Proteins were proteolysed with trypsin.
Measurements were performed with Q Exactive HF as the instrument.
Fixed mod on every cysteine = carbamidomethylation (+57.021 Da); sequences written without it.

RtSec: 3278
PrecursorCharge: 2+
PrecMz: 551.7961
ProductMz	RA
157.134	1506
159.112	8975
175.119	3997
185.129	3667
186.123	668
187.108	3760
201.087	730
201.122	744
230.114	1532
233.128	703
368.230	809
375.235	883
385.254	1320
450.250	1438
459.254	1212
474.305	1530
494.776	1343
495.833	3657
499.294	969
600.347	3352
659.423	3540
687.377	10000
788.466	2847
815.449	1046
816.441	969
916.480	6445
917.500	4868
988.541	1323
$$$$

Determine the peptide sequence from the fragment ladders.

Since the precursor at m/z 551.7961 has charge 2+, its neutral mass is 1101.578 Da.

We read the y series from the C-terminus, starting from water plus a proton (19.018):
y1 175.119: +156.101 = R
y3 385.254: +210.135 = a gap that may be L/I + P (this step gives no order)
y4 499.294: +114.040 = N
y5 600.347: +101.053 = T
y6 687.377: +87.030 = S
y7 815.449: +128.072 = Q
y8 916.480: +101.031 = T
Subtracting the last y ion from MH+: 186.10 = a gap that may be S + V (this step gives no order)

Combined: [gap 186.10]TQSTN[gap 210.135]R. These steps give only the mass of each gap.

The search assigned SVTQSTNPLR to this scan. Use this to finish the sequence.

SV accounts for the 186.10 gap (calc. 186.100).
PL accounts for the 210.135 gap (calc. 210.137).
The peptide's calculated mass is 1101.578 Da.

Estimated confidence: 99%
Fragment ions: 159.11 -> a2, 175.12 -> y1, 187.11 -> b2, 201.12 -> internal VT, 230.11 -> internal TQ, 368.23 -> y3-NH3, 385.25 -> y3, 499.29 -> y4, 600.35 -> y5, 687.38 -> y6, 815.45 -> y7, 916.48 -> y8